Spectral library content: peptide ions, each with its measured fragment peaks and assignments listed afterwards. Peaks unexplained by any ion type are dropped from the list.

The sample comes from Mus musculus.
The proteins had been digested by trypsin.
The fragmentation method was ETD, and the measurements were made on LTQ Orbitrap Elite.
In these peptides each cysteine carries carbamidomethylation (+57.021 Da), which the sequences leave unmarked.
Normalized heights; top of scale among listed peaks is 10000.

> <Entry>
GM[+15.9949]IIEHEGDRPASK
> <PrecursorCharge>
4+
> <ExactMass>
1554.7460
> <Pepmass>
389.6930
(844.409,2179) z8+H
(843.403,1591) c7
(714.350,10000) c6
(713.842,5122) c13++
(670.319,2295) c12++
(668.343,2713) z12++
(634.815,1475) c11++
(577.306,8523) c5
(555.759,2912) z10++ M+1
(555.256,2299) z10++
(542.314,1582) z5
(490.737,3111) z9++
(448.258,3616) c4
(422.206,5162) c7++
(329.174,1917) z6++
(271.661,1473) z5++
(222.090,2106) c2
(218.126,2301) z2
(131.093,2575) z1
Confidence in the match: 99%

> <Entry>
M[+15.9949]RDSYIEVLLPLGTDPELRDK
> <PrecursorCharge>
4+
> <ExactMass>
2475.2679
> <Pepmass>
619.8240
(1793.012,1130) z16+H
(1621.879,1165) c14
(1451.808,1275) z13+H
(1338.728,2445) z12+H
(1140.566,4751) c9
(1128.595,1314) z10+H
(1116.597,3193) c19++
(1079.061,4474) z19++
(1027.481,2317) c8
(1021.548,2757) z18++
(978.533,3749) z17++ M+1
(978.034,1931) z17++
(928.417,1185) c7
(896.505,2641) z16++
(857.431,3117) z7+H
(856.425,2435) z7
(839.966,2241) z15++
(799.373,2871) c6
(775.437,1288) z14++
(726.402,4142) z13++ M+1
(725.905,3596) z13++
(686.294,3494) c5
(669.365,5856) z12++
(564.296,1391) z10++
(523.229,3557) c4
(436.196,3480) c3
(321.170,10000) c2
(246.121,5326) z2
Confidence in the match: 99%

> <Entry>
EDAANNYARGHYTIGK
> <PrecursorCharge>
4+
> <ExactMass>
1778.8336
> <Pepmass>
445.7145
(1635.781,1304) z15+H
(1520.770,789) z14+H
(1378.686,2075) z12+H
(1264.641,3562) z11+H
(1216.546,1010) c11
(1150.600,1929) z10+H
(1079.490,974) c10
(987.534,1149) z9+H
(916.501,1753) z8+H
(825.886,8104) c15++
(818.396,3862) z15++ M+1
(817.893,2730) z15++
(797.374,2079) c14++
(795.325,1951) c7
(760.883,2097) z14++ M+1
(760.385,1913) z14++
(759.396,654) z7
(740.833,3773) c13++
(724.864,982) z13++
(702.371,1337) z6
(690.311,8732) c12++
(689.845,4442) z12++ M+1
(689.343,4269) z12++
(632.823,5898) z11++ M+1
(632.318,5681) z11++
(608.777,6379) c11++
(565.311,7705) z5
(540.247,904) c10++
(518.221,7688) c5
(493.769,1862) z9++
(458.250,2961) z8++
(404.178,4164) c4
(402.248,10000) z4
(301.200,5158) z3
(262.104,1278) c2
(204.135,811) y2
(188.116,1844) z2
(147.076,888) c1
(131.094,972) z1
Confidence in the match: 99%